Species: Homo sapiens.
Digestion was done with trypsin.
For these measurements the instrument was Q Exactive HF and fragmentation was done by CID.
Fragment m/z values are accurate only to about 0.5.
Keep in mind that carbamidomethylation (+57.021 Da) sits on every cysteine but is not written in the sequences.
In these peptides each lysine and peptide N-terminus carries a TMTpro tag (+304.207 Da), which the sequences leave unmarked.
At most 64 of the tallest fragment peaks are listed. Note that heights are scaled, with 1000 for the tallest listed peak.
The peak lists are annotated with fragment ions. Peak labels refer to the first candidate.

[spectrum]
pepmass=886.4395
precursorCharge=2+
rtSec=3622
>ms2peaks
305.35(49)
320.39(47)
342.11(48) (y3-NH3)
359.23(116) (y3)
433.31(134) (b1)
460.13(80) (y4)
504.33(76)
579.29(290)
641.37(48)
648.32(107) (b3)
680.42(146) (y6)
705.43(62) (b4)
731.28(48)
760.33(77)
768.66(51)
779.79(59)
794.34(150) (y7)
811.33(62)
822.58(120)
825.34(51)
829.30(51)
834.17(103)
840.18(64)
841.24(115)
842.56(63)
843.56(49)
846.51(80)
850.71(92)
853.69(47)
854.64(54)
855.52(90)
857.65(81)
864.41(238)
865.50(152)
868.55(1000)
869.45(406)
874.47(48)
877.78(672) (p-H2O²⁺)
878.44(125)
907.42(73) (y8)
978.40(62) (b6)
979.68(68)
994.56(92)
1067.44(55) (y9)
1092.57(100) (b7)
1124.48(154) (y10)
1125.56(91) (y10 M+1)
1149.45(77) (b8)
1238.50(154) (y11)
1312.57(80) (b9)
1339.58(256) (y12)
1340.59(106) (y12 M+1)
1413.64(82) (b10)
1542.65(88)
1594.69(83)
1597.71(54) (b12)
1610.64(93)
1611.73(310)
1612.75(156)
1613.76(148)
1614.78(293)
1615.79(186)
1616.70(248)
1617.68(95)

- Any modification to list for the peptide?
  No, none to report.

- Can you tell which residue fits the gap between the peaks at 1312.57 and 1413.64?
  The spacing comes out at 101.07. That corresponds to threonine (T), residue mass 101.05.

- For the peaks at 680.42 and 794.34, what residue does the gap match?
  The gap comes to 113.92. The residue that fits is asparagine (N), residue mass 114.04.

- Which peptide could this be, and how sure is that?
  QTNGCLNGYTPSR 99%

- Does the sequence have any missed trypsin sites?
  Missed cleavages: none.

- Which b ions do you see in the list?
  b1, b3, b4, b6, b7, b8, b9, b10 and b12.

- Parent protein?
  Uridine-cytidine kinase 2 (UCK2, Q9BZX2), residues 237 to 249.

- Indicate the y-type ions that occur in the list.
  y3, y4, y6, y7, y8, y9, y10, y11 and y12.